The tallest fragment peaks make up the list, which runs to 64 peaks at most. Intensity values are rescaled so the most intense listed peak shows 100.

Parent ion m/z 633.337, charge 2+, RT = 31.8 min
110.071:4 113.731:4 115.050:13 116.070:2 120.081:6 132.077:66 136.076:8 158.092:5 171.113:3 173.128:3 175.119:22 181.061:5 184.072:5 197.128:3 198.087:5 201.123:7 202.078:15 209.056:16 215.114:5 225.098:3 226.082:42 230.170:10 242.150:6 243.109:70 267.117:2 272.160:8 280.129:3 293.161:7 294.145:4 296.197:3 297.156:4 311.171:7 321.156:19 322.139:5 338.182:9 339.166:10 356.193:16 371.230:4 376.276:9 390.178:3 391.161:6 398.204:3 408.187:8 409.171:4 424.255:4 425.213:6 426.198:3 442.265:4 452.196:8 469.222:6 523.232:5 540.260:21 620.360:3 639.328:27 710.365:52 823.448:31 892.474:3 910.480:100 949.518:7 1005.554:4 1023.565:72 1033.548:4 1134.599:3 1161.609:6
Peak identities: 136.076 = imm. Y | 158.092 = y1-NH3 | 171.113 = internal-AV | 173.128 = internal-LS-CO | 175.119 = y1 | 201.123 = internal-LS | 215.114 = a2 | 225.098 = b2-H2O | 226.082 = b2-NH3 | 242.150 = internal-QL | 243.109 = b2 | 272.160 = internal-SLA | 321.156 = y2-NH3 | 338.182 = y2 | 339.166 = b3-NH3 | 356.193 = b3 | 371.230 = internal-SLAV | 425.213 = b4-H2O | 426.198 = b4-NH3 | 442.265 = internal-QLSL | 452.196 = y3-NH3 | 469.222 = y3 | 523.232 = y4-NH3 | 540.260 = y4 | 639.328 = y5 | 710.365 = y6 | 823.448 = y7 | 892.474 = y8-H2O | 910.480 = y8 | 1005.554 = y9-H2O | 1023.565 = y9 | 1134.599 = y10-NH3
Top hit: NQLSLAVAMYR (very strong)
Mods: none; Elemental formula: C55H92N16O16S; Share of listed intensity explained: 71%; Bond coverage: 9 of 10; Stretches of unproven order: N1-Q2

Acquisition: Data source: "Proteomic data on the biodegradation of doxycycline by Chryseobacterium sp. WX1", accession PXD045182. Sample species: Chryseobacterium sp. P567. Cleaved with trypsin. Instrument = Orbitrap Exploris 480; fragmentation = HCD.